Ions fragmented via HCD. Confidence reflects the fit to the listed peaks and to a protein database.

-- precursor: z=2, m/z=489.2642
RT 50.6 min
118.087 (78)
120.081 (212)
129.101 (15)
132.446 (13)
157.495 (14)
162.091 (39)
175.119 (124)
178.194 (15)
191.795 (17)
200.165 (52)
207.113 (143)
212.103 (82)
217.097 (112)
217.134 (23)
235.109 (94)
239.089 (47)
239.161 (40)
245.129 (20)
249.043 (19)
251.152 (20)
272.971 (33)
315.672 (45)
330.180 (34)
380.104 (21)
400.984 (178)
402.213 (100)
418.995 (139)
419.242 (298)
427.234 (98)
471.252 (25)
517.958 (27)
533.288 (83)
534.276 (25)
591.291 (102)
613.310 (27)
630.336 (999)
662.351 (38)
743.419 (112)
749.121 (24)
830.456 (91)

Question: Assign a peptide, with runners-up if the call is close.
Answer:
1. FSLPNPFR: very high

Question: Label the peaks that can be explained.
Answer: 175.119 y1; 419.242 y3; 533.288 y4; 630.336 y5; 315.672 y5++; 743.419 y6; 830.456 y7; 235.109 b2; 402.213 y3-NH3; 613.310 y5-NH3; 217.097 b2-H2O; 330.180 b3-H2O; 427.234 b4-H2O; 207.113 a2; 212.103 int. PN; 217.134 int. PF-CO; 245.129 int. PF; 120.081 immonium F

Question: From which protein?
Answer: Insulin receptor substrate 4 (IRS4, O14654), residues 809 to 816.

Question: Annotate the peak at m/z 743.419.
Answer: Identity of m/z 743.419: y6 - the last 6 residues (LPNPFR), charge 1+.